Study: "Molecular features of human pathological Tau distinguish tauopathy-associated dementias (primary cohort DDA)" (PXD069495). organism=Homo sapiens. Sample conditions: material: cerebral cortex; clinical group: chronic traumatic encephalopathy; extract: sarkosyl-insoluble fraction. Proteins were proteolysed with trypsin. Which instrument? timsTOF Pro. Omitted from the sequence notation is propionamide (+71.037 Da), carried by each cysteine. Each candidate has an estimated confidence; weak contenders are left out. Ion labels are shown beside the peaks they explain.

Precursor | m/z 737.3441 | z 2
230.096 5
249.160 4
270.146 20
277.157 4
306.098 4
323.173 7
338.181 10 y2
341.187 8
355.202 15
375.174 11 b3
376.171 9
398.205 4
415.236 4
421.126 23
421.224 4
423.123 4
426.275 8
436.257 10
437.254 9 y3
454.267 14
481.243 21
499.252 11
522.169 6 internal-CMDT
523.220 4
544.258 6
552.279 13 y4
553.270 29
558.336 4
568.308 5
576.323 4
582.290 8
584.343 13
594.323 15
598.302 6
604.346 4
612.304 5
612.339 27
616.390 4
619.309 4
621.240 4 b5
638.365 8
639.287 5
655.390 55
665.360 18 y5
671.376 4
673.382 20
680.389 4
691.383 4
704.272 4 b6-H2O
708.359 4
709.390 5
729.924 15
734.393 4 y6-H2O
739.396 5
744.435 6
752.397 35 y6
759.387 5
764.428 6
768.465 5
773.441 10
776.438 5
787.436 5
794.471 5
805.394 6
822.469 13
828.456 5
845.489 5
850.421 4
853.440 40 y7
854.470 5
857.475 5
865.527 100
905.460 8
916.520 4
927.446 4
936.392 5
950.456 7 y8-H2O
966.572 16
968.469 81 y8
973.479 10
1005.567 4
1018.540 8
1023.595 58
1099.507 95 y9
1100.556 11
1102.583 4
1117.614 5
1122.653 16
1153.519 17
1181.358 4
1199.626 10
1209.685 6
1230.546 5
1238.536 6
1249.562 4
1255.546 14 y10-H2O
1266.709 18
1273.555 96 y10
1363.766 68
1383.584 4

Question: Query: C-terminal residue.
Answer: Residue: arginine (R).

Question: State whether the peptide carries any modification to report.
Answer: No modification to report.

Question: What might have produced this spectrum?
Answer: SLCMDTSLDVYR, very strong

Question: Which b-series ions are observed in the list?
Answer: b3 and b5.